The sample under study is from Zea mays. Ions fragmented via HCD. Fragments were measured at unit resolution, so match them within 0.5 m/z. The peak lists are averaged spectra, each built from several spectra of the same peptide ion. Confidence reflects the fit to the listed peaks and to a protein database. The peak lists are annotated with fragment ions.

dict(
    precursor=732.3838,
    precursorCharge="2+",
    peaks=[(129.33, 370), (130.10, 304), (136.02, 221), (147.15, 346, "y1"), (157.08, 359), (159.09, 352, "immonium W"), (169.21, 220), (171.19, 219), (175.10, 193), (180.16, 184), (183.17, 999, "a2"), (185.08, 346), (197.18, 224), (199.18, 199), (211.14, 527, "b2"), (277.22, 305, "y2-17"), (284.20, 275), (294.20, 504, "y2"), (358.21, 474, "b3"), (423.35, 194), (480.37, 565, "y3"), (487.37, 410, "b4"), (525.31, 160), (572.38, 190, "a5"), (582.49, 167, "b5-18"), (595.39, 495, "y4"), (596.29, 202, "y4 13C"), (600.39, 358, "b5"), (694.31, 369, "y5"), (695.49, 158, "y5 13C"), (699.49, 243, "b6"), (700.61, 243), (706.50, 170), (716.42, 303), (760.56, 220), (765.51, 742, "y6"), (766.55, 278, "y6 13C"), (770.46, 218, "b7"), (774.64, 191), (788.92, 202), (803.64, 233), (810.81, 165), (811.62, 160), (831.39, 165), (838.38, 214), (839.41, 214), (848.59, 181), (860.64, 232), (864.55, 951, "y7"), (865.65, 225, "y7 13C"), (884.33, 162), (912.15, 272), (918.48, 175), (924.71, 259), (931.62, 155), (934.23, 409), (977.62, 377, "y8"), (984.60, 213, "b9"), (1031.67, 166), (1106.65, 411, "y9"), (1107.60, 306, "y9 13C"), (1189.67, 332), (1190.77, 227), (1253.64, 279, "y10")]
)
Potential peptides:
1) PLM[+15.9949]ELVAVDWFK | 0.99
Chemical formula: C70H106N14O18S
Intensity explained: 56%
Order taken from the database: P1-L2